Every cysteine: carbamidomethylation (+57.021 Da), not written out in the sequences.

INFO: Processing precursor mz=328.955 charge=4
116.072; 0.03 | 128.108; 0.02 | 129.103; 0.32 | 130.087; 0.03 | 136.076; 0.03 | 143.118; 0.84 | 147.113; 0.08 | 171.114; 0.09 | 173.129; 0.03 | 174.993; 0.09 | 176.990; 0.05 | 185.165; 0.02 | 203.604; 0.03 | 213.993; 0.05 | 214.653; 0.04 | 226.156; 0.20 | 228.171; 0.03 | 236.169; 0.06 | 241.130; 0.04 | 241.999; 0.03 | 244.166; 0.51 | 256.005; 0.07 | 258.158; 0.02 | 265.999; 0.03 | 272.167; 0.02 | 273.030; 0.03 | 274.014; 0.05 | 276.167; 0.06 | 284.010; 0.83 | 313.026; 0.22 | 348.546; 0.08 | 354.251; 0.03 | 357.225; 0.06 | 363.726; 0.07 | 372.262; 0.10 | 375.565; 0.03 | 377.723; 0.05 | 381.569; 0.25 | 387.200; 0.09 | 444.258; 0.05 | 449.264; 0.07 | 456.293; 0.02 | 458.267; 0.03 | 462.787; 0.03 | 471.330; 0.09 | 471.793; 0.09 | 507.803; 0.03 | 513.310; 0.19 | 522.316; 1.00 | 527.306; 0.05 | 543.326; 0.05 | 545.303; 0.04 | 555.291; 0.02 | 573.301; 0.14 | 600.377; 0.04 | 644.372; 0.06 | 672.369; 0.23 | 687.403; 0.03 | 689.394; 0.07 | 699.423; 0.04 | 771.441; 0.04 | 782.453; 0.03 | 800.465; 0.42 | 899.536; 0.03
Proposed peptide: GIVTRVSEVKPK
How sure: very high
Monoisotopic mass: 1311.7874 Da
Matched intensity: 56%
Cleavages seen: 9 of 11
Protein match: DNA replication licensing factor MCM7 (MCM7, P33993)
Location: 165-176
Protein's organism: Homo sapiens
Measured neutral mass: 1311.791 Da
Order not fixed by the main ion series: G1-I2, R5-V6
Fragment annotation:
y9^2	522.316
a2	143.118
y2	244.166
y1-H2O	129.103
y10^3	381.569
y2-H2O	226.156
y9-H2O^2	513.310
y3	372.262
y8^2	471.793
b2	171.114
y4	471.330
y1	147.113
y9^3	348.546
int(VTR)	357.225
y4^2	236.169
int(TRVS)	444.258
y5	600.377
y6	687.403
y1-NH3	130.087
int(VK)	228.171
y3-H2O	354.251
y8-H2O^2	462.787
int(VTRV)	456.293
int(TR)	258.158

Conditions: Sampled organism(s): Homo sapiens. Digestion protease: trypsin. Fragmentation by HCD.